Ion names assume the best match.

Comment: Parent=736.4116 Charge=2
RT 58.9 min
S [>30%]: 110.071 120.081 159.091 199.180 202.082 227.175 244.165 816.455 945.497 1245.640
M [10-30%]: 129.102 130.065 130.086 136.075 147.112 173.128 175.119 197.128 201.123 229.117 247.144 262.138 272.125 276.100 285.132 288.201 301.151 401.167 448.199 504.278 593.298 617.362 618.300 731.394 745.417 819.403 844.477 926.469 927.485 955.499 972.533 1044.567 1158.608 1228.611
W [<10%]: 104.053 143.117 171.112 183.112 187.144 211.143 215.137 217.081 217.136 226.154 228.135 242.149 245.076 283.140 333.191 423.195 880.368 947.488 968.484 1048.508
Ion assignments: 175.119 (y1 +R), 288.201 (y2 +I), 504.278 (y4 +SE), 617.362 (y5 +L), 745.417 (y6 +Q), 816.455 (y7 +A), 945.497 (y8 +E), 1044.567 (y9 +V), 1158.608 (y10 +N), 1245.640 (y11 +S), 227.175 (b2 +LI), 927.485 (y8-18), 1228.611 (y11-17), 199.180 (a2), 173.128 (internal IS-28), 183.112 (internal IS-18), 201.123 (internal IS), 202.082 (internal SN), 217.081 (internal SE), 229.117 (internal VE), 242.149 (internal QL), 283.140 (internal SNV-18), 301.151 (internal SNV)
Peptide call: LISNVEAQLSEIR
How sure: secure, 99%
Mods: none; Formula: C63H110N18O22; Theoretical neutral mass: 1470.8042 Da; Error: +3.0 ppm; Intensity explained: 54%; Cleavages seen: 10 of 12; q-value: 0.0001; Protein: Keratin, type I cuticular Ha6 (KRT36, O76013); Taxon: Homo sapiens

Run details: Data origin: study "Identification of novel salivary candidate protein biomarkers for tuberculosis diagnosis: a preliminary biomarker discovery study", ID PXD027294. Biological source: Homo sapiens. Salivary proteins methanol/chloroform precipitated, FASP trypsin digestion, C18 desalting; nanoLC C18 (60 min 6-40% acetonitrile gradient) on Q Exactive Orbitrap, top-10 data-dependent acquisition, positive mode. Sample conditions: material: saliva. The protein sample was treated with trypsin for digestion. Spectra were acquired by HCD fragmentation; the instrument was Q Exactive.